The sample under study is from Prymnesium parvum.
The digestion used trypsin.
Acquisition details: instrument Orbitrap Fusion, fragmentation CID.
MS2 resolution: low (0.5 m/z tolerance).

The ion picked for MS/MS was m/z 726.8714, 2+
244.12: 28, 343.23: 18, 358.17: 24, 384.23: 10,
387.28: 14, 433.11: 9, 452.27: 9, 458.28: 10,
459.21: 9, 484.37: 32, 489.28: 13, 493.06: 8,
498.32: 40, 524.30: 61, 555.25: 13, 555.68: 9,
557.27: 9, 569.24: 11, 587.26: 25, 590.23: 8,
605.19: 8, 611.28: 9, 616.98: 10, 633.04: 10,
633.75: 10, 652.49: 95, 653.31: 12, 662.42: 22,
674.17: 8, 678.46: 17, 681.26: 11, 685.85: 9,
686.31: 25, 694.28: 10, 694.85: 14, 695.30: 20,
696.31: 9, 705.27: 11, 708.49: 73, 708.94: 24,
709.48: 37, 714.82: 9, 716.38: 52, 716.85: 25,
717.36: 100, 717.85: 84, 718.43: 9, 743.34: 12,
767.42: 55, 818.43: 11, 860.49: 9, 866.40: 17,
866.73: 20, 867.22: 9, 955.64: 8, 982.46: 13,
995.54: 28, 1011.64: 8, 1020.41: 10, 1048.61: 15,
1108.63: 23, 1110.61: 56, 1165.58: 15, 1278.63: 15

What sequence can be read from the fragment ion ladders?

At charge 2+, a precursor m/z of 726.8714 gives a neutral mass of 1451.728 Da.

Reading from the C-terminal end, the y series starts at water plus a proton (19.018):
y 387.28: +368.26 = an open gap
y 524.30: +137.02 = H
y 652.49: +128.19 = K/Q
y 767.42: +114.93 = D
y 866.40: +98.98 = V
y 995.54: +129.14 = E
y 1110.61: +115.07 = D
Gap from the last y ion to MH+: 342.13 = possibly R + W (order not shown)

b ions read from the N-terminal end; the starting point is a proton (1.007):
b 244.12: +243.11 = possibly D + K/Q, or E + N, or G + W, or R + S (order not shown)
b 343.23: +99.11 = V
b 458.28: +115.05 = D
b 587.26: +128.98 = E
b 686.31: +99.05 = V
b 1165.58: +479.27 = an open gap
b 1278.63: +113.05 = L/I
Difference between MH+ less water and the last b ion: 156.09 = R

Given the precursor mass, the b ion at 1165.58 and the y ion at 387.28 break bonds that are 99.12 apart: V

Reading, N- to C-terminus: [gap 243.11]VDEVD(K/Q)HVLR (unresolved stretches are given as masses). Each L may be isoleucine.

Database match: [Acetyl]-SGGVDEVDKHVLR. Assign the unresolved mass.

[Acetyl]-SGG weighs 243.086, for the gap of 243.11.
The peptide's calculated mass is 1451.737 Da.

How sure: 0.99
Annotation:
244.12	b3
343.23	b4
384.23	y6(2+)
387.28	y3
458.28	b5
498.32	y8(2+)
524.30	y4
569.24	b6-H2O
587.26	b6
652.49	y5
653.31	y5 M+1
662.42	y12(2+)
686.31	b7
717.85	precursor-H2O(2+)
767.42	y6
866.40	y7
995.54	y8
1110.61	y9
1165.58	b11
1278.63	b12